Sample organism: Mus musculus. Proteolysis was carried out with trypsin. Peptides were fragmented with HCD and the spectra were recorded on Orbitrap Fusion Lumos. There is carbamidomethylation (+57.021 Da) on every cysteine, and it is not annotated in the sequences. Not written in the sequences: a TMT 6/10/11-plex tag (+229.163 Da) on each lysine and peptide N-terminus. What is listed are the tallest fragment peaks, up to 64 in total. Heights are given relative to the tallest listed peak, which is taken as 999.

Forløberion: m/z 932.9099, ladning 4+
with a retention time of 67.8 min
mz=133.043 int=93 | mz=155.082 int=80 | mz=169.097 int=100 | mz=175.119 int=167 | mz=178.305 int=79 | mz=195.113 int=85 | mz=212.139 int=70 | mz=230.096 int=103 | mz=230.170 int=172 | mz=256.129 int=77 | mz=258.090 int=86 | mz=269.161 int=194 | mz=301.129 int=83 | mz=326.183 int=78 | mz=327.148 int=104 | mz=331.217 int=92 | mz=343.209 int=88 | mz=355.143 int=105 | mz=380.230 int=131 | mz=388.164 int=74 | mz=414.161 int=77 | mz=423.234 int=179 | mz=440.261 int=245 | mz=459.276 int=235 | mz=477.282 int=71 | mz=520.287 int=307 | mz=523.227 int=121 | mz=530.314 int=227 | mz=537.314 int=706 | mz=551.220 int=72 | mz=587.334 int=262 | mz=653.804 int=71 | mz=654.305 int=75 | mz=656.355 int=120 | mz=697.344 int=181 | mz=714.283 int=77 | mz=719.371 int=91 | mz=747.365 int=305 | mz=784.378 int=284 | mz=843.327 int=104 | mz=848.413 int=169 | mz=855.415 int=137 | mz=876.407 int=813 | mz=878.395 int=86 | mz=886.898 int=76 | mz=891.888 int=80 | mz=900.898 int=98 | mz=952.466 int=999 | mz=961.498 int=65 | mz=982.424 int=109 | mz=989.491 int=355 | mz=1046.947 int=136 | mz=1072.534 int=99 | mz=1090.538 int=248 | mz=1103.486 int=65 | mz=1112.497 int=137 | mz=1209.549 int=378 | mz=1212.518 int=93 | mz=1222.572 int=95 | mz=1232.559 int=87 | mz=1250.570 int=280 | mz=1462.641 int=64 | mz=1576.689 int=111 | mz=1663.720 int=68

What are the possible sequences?
1) TQAGCEITCPDNSHYELCGPPCPASCPPPAR, 0.99

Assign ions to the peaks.
175.12 y1 +R | 343.21 y3 +PA | 440.26 y4 +P | 537.31 y5 +P | 269.16 y5++ | 697.34 y6 +C | 784.38 y7 +S | 855.42 y8 +A | 952.47 y9 +P | 1112.50 y10 +C | 1209.55 y11 +P | 653.80 y12++ +P | 331.22 b1 +T | 459.28 b2 +Q | 530.31 b3 +A | 587.33 b4 +G | 747.37 b5 +C | 876.41 b6 +E | 989.49 b7 +I | 1090.54 b8 +T | 1250.57 b9 +C | 1462.64 b11 +PD | 1576.69 b12 +N | 1663.72 b13 +S | 900.90 b14++ +H | 982.42 b15++ +Y | 1046.95 b16++ +E | 1103.49 b17++ +L | 326.18 y3-NH3 | 423.23 y4-NH3 | 520.29 y5-NH3 | 1072.53 b8-H2O | 1232.56 b9-H2O | 891.89 b14-H2O++ | 719.37 a5 | 848.41 a6 | 961.50 a7 | 1222.57 a9 | 155.08 int GP | 169.10 int PA | 195.11 int PP | 230.10 int CP-CO | 256.13 int PAS | 258.09 int CP | 301.13 int HY | 355.14 int PPC | 388.16 int SHY | 414.16 int PDNS | 551.22 int PDNSH | 714.28 int PDNSHY | 133.04 immonium C(cam) | 230.17 whole tag | 654.31 y12++ 13C

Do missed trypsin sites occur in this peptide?
Zero.

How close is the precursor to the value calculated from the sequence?
The expected m/z is 932.9110, making the error -1.2 ppm.

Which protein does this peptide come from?
Mucin-2 (Fcgbp, E9Q9C6), residues 1522 to 1552.